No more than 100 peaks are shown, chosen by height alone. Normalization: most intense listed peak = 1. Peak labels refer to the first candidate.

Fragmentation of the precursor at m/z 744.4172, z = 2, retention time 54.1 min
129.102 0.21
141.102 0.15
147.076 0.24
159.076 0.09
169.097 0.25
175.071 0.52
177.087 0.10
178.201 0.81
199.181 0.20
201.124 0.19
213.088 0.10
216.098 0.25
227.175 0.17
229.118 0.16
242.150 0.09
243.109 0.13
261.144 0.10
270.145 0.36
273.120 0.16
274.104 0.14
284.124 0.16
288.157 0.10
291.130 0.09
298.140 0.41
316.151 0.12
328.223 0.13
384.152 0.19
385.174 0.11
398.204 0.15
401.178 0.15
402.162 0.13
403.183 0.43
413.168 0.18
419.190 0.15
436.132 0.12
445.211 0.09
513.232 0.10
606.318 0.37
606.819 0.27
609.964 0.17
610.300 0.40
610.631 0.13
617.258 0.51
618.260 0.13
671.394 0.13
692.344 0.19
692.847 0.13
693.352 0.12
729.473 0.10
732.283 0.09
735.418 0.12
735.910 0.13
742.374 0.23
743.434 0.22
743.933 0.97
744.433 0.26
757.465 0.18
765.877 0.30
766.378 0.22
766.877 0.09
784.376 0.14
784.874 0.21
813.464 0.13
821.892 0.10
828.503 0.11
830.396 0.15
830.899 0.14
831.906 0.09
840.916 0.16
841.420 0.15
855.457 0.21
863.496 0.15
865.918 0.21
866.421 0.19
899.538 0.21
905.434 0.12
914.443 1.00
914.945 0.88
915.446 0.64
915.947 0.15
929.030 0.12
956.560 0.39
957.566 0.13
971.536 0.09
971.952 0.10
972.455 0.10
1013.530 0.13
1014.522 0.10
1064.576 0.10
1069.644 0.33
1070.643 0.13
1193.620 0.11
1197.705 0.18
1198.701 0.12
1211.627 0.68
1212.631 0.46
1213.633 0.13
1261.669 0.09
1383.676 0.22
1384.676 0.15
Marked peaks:
177.09 → y2 +TG
291.13 → y3 +N
419.19 → y4 +Q
1261.67 → y13
227.18 → b2 +IL
328.22 → b3 +T
757.47 → b7
828.50 → b8 +A
899.54 → b9 +A
956.56 → b10 +G
1069.64 → b11 +I
1197.71 → b12 +Q
159.08 → y2-H2O
273.12 → y3-H2O
274.10 → y3-NH3
401.18 → y4-H2O
402.16 → y4-NH3
199.18 → a2
729.47 → a7
735.42 → p-H2O^2
735.91 → p-NH3^2
242.15 → int(GIA)
957.57 → b10 isotope
1070.64 → b11 isotope
1198.70 → b12 isotope
Interpretation: ILTMKGIAAGIQNTG (0.50) / IITMKGIAAGIQNTG (0.50)
These differ only by I and L, which have the same mass.
Precursor neutral mass: 1486.820 Da
Probably mixed in: SSLDPAEFGDPTSAITKDHIE (3+, m/z 744.02): b2 175.07, y2 261.14, b3 288.16, y3 398.20, b4 403.18, y4 513.23, y6 742.37, y7 855.46, y9 1013.53, y11 1211.63, y13 1383.68

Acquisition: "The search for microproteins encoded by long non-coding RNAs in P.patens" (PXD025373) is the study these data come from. Sampled organism(s): Physcomitrium patens. Sample conditions: material: gametophore; extract: endogenous peptides. Undigested sample; no protease applied. The instrument was Q Exactive HF, and the fragmentation method was HCD.